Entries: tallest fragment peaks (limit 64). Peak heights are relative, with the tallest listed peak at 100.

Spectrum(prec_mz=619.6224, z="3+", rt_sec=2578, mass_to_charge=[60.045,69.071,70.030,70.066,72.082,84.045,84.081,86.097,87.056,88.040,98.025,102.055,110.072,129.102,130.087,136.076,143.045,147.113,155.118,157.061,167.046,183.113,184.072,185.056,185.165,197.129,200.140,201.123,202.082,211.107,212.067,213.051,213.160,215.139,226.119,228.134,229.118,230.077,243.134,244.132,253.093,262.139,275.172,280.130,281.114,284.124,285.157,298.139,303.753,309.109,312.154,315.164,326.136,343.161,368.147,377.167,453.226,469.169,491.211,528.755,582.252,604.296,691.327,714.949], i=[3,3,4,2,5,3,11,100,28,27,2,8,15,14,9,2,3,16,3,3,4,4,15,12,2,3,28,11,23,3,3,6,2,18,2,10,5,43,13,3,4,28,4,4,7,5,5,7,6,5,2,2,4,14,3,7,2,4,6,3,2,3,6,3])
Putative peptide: NDIEISEHDLSLNDDK
Estimated probability: 0.99
Other possibilities: none in contention
Modifications: none; Calculated mass: 1855.8436 Da; Protein match: YtxH domain-containing protein (FTRO_0060130, A0A3F3H3V3); Organism: Fructobacillus tropaeoli; Neutral mass: 1855.845 Da
Fragment assignments: imm S 60.045; imm E-H2O 84.045; imm K-NH3 84.081; imm L/I 86.097; a1 87.056; imm D 88.040; imm E 102.055; imm H 110.072; y1-H2O 129.102; y1-NH3 130.087; y1 147.113; internal-IS-H2O 183.113; internal-LN-CO 200.140; internal-IS 201.123; a2 202.082; b2-H2O 212.067; b2-NH3 213.051; internal-IE-CO 215.139; internal-LN 228.134; internal-DI 229.118; b2 230.077; internal-IE 243.134; y2-H2O 244.132; internal-HD 253.093; y2 262.139; a3 315.164; b3-NH3 326.136; b3 343.161; y3 377.167; internal-SEHD 469.169; y4 491.211; y9²⁺ 528.755; y5 604.296; y6 691.327

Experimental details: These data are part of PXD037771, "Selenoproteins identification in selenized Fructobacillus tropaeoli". Organism(s): Fructobacillus tropaeoli. Recorded for this sample: strain: CRL 2034; material: cell-free extract; medium: MRSf; time: 24 h growth; extract: size-exclusion chromatography selenium peak fraction, trypsin digest. Protease: trypsin. Fragmentation: HCD; instrument: Q Exactive HF.